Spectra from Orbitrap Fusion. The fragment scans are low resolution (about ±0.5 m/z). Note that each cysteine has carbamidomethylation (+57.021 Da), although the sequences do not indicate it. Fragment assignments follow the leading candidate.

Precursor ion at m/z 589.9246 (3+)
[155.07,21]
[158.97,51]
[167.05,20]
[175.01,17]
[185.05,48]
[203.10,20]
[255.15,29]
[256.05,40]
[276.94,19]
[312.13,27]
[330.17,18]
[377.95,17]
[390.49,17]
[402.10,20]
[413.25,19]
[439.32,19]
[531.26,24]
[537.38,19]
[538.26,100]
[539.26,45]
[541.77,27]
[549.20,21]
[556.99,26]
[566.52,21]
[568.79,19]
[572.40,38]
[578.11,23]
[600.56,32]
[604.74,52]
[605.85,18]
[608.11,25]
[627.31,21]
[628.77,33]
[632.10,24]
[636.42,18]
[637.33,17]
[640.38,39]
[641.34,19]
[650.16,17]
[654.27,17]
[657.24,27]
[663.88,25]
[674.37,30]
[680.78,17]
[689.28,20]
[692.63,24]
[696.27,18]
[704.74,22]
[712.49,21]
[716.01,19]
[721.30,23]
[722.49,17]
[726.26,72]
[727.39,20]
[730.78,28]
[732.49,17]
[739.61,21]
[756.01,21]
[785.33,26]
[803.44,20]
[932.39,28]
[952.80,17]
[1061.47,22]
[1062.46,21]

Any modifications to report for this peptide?
Yes, it carries oxidation on M7 and a heavy SILAC label on K11.

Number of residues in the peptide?
It has 16 residues.

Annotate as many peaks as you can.
255.15 [y2]; 312.13 [y3]; 538.26 [y5]; 674.37 [y6]; 803.44 [y7]; 932.39 [y8]; 1061.47 [y9]; 531.26 [y9++]; 604.74 [y10++]; 640.38 [y11++]; 158.97 [b2]; 256.05 [b3-H2O]; 689.28 [b7-H2O]; 539.26 [y5 isotope]

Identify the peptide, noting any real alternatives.
1) GTDSQAM[Oxidation]EEEK[Label:13C(6)15N(2)]PEGHV	99%

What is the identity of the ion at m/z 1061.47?
Peak m/z 1061.47 -> y9: the last 9 residues (EEEKPEGHV), charge 1+.

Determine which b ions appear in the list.
b2.

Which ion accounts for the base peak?
The signal at m/z 538.26 corresponds to y5, namely the last 5 residues (PEGHV), charge 1+.